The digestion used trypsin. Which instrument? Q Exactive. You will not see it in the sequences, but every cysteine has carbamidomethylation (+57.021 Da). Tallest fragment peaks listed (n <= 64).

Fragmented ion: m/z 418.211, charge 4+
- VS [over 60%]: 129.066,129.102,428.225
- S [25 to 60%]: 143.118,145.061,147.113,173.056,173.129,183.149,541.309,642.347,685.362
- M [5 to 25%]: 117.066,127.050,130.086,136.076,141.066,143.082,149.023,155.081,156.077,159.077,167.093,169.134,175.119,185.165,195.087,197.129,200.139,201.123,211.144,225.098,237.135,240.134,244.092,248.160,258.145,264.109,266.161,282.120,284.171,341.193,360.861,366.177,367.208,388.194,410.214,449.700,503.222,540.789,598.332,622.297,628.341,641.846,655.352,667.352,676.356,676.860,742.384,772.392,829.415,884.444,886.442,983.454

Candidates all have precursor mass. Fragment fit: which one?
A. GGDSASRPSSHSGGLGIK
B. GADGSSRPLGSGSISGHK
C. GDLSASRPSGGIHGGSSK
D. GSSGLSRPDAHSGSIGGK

It is B, GADGSSRPLGSGSISGHK. Count the b and y ions that match: 4 for A, 13 for B, 5 for C and 3 for D.

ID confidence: very high
Fragment matches: 147.11 = y1 | 284.17 = y2 | 341.19 = y3 | 428.23 = y4 | 541.31 = y5 | 628.34 = y6 | 685.36 = y7 | 772.39 = y8 | 829.42 = y9 | 598.33 = y12++ | 641.85 = y13++ | 129.07 = b2 | 244.09 = b3 | 129.10 = y1-H2O | 130.09 = y1-NH3 | 266.16 = y2-H2O | 410.21 = y4-H2O | 667.35 = y7-H2O | 676.36 = y14-H2O++ | 240.13 = internal LGS-H2O | 258.15 = internal LGS | 264.11 = internal SGH-H2O | 282.12 = internal SGH | 388.19 = internal GSSR | 642.35 = y13++ isotope | 676.86 = y14-H2O++ isotope